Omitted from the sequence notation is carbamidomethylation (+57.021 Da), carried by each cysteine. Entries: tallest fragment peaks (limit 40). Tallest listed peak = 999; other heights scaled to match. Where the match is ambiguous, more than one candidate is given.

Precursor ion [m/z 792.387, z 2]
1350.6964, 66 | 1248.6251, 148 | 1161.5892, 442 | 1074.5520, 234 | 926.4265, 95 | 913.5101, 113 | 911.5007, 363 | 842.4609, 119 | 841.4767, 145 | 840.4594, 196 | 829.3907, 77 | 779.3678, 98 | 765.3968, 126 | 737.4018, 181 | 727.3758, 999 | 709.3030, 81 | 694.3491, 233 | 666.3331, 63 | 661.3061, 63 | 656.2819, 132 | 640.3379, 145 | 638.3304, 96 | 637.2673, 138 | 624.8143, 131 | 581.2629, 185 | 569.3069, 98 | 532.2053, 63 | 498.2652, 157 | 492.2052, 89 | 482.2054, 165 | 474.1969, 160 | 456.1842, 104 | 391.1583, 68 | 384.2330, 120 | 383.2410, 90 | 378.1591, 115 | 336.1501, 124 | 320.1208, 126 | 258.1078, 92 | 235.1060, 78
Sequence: SFTSSYAISAAN(+0.98)HVK
Certainty: very strong, 98%
Formula: C70H106N18O24 | Monoisotopic mass: 1582.7627 Da | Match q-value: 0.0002 | Protein: cGMP-inhibited 3',5'-cyclic phosphodiesterase 3A (PDE3A, Q14432) | Neutral mass: 1582.759 Da | Order not fixed by the main ion series: S1-F2, H13-K15
Peaks accounted for: y7 (727.3758) | y11 (1161.5892) | y9 (911.5007) | y10 (1074.5520) | y8 (840.4594) | y4 (498.2652) | y12 (1248.6251) | y6 (640.3379) | y12²⁺ (624.8143) | b3 (336.1501) | y5 (569.3069) | b9-H2O (926.4265) | internal-AAN(+0.98) (258.1078) | y3 (383.2410) | b5-H2O (492.2052) | b2 (235.1060) | y13-H2O²⁺ (666.3331)

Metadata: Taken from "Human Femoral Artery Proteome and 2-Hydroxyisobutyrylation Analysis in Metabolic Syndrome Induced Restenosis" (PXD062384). Sample organism: Homo sapiens. Tissue ground in liquid nitrogen, lysed in Triton X-100 buffer with protease inhibitors, acetone precipitated, trypsin digested, reduced and alkylated, desalted on Strata X SPE; Khib peptide enrichment for the modification analysis; timsTOF Pro LC-MS/MS. Digestion of the proteins employed trypsin. Instrument = timsTOF Pro. Processing: isotope clusters collapsed and converted to charge 1; other peaks left as measured.